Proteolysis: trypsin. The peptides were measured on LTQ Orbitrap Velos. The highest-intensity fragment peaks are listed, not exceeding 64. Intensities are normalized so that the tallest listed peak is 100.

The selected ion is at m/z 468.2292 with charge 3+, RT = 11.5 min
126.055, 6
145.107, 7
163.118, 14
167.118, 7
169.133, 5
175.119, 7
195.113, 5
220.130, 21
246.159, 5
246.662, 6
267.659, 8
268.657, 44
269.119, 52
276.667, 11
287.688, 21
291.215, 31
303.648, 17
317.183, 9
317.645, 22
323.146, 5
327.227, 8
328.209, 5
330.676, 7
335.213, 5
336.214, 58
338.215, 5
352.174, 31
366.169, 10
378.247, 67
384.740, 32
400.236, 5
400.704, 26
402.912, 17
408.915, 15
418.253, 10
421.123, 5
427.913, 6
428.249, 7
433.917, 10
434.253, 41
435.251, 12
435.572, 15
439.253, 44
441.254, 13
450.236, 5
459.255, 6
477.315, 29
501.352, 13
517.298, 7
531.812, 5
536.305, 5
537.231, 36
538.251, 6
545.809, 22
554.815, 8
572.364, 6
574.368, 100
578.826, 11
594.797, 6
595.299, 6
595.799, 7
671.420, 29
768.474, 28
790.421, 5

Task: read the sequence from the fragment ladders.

With a charge of 3+, the precursor at m/z 468.2292 amounts to 1401.666 Da as a neutral molecule.

With water plus a proton (19.018) as the starting point, the y ladder from the C-terminus reads:
y1 291.215: +272.197 = K(+144.10)
y2 378.247: +87.032 = S
y3 477.315: +99.068 = V
y4 574.368: +97.053 = P
y5 671.420: +97.052 = P
y6 768.474: +97.054 = P
Difference between MH+ and the last y ion: 634.20 = a stretch of undetermined residues

Putting the steps together: [634.20 Da]PPPVSK[+144.1021]. This is not a full sequence.

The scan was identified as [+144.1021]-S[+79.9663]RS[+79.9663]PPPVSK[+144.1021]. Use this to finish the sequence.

The gap of 634.20 is [+144.1021]-S[+79.9663]RS[+79.9663], calculated 634.200.
The peptide's calculated mass is 1401.666 Da.

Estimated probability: 99%
Annotated peaks:
y1	291.215
y2	378.247
y3	477.315
y4	574.368
y4(2+)	287.688
y5	671.420
y5(2+)	336.214
y6	768.474
y6(2+)	384.740
b3-98	537.231
b3-98(2+)	269.119
b4-98(2+)	317.645
b5-98(2+)	366.169
parent-98(3+)	435.572
int(PP-28)	167.118
int(PP)	195.113
whole tag	145.107